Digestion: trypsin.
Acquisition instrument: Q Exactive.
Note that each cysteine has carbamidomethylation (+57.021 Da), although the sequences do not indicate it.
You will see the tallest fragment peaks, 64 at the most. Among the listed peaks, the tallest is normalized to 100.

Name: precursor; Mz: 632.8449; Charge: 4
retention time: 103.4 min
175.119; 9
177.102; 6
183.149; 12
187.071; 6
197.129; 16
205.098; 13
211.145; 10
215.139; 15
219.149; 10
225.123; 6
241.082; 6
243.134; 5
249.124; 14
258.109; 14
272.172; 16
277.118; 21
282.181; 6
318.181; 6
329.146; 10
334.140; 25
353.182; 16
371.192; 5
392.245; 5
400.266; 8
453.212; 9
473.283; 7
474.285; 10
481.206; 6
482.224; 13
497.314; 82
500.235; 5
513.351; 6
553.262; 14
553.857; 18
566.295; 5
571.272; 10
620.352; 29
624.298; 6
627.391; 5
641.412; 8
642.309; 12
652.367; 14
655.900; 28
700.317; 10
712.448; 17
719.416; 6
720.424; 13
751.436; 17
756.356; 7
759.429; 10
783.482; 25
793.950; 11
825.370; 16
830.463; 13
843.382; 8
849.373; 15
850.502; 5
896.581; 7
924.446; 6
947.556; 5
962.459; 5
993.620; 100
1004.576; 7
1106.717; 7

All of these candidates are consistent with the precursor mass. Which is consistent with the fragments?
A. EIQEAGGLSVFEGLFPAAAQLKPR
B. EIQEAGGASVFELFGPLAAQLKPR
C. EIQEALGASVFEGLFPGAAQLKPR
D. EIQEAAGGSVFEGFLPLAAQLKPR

Select D (EIQEAAGGSVFEGFLPLAAQLKPR).

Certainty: confident, 99%
Peak assignments: y1 (175.12), int GF-CO (177.10), int LP-CO (183.15), int EG (187.07), int GF (205.10), int LP (211.15), a2 (215.14), b2-H2O (225.12), b2 (243.13), int FE-CO (249.12), int QE (258.11), y2 (272.17), int FE (277.12), int PLA (282.18), int GFL (318.18), int QEA (329.15), int FEG (334.14), b3-H2O (353.18), b3 (371.19), y7^2 (392.25), y3 (400.27), int FEGF (481.21), b4-H2O (482.22), y9^2 (497.31), b4 (500.24), y4 (513.35), b5-H2O (553.26), y10^2 (553.86), b5 (571.27), b6-H2O (624.30), y11^2 (627.39), y5 (641.41), b6 (642.31), y12^2 (655.90), y6 (712.45), y13^2 (720.42), b8 (756.36), y7 (783.48), y14^2 (793.95), b9-H2O (825.37), b9 (843.38), b10-H2O (924.45), y9 (993.62)